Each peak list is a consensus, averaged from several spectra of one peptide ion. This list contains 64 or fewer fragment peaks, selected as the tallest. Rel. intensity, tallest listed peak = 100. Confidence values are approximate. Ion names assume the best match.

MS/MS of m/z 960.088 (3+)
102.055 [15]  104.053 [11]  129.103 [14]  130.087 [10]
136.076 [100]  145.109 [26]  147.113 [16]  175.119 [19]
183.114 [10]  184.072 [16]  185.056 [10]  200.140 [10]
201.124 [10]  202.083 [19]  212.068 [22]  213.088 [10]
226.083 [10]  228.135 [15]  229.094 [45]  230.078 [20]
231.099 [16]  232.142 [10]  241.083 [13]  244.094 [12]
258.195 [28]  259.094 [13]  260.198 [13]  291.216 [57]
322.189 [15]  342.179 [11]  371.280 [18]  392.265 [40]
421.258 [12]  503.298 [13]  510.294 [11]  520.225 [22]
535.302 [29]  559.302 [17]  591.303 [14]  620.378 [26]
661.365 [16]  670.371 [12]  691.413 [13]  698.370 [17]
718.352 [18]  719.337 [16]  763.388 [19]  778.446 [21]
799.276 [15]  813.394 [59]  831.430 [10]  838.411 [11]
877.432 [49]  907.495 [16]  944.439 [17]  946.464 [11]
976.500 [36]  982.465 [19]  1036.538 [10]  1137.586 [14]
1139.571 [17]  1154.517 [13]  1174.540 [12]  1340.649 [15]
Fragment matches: y1 +R = 175.12, y2 +F = 322.19, y6 = 763.39, y7 +N = 877.43, y8 +V = 976.50, y9 +Y = 1139.57, y11 +SN = 1340.65, b1 +(itraq4)-I = 258.20, b2 +Y = 421.26, b3 +N = 535.30, b4 +Y = 698.37, b5 +D = 813.39, b6 +M = 944.44, a4 = 670.37, imm M = 104.05, imm Y = 136.08, intact tag = 145.11
Putative peptide: (itraq4)-IYNYDMNDDSYSNYVNNNNVFR, probability 99%
Mods: an iTRAQ 4-plex tag on the N-terminus
Formula: C122[13C]3H176N33[15N]O43S
Share of listed intensity explained: 38%
Cleavages seen: 13 of 21

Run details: In terms of species, the sample is from Plasmodium falciparum. The spectra were recorded with HCD fragmentation.